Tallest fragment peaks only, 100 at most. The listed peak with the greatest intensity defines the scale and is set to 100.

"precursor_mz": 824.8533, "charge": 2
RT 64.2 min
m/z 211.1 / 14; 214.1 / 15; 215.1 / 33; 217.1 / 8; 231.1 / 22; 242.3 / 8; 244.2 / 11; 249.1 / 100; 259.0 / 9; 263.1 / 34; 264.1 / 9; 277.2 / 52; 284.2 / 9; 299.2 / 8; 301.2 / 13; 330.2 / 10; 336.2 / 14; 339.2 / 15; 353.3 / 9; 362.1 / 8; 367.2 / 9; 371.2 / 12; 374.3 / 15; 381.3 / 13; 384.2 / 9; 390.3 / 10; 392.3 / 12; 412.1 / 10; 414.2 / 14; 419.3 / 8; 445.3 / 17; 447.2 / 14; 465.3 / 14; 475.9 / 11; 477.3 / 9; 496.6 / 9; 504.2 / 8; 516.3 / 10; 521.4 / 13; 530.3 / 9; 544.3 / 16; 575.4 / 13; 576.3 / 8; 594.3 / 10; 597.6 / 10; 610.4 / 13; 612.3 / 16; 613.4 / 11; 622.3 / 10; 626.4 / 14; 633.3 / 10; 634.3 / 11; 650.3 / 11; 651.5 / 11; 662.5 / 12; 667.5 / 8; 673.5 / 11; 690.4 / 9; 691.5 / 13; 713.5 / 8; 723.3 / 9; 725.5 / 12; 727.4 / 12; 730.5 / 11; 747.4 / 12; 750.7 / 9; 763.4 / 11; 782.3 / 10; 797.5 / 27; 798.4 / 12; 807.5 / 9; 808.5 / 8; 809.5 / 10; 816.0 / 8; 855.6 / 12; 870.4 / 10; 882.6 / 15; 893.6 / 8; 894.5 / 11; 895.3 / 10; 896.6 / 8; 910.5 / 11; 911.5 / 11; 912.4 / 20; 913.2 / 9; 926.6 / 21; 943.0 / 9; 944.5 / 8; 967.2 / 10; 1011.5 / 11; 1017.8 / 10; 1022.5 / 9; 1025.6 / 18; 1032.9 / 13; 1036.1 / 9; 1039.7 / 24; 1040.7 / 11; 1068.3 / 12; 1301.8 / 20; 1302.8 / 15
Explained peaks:
610.4 y5
277.2 b2
390.3 b3
447.2 b4
575.4 b5
690.4 b6
747.4 b7
910.5 b8
673.5 b6-NH3
730.5 b7-NH3
1022.5 b9-NH3
419.3 a4
249.1 y2 or a2
816.0 parent-H2O^2
Putative peptide: YLIGQDGYEFDVDD [near certain]
Backbone bonds with an ion: 8 of 13 | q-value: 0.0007 | Neutral mass: 1647.692 Da | Residues whose order the peaks leave open: Y1-L2, F10-D14

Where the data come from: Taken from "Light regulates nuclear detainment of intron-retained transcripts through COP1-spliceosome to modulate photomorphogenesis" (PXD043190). Biological source: Arabidopsis thaliana. Sample conditions: genotype: DCS4 overexpression (Flag tag); treatment: immunoprecipitation bait DCS4 (Flag tag). Digest: trypsin. The instrument was Orbitrap Fusion, and the fragmentation method was HCD. Fragments were measured at unit resolution, so match them within 0.5 m/z.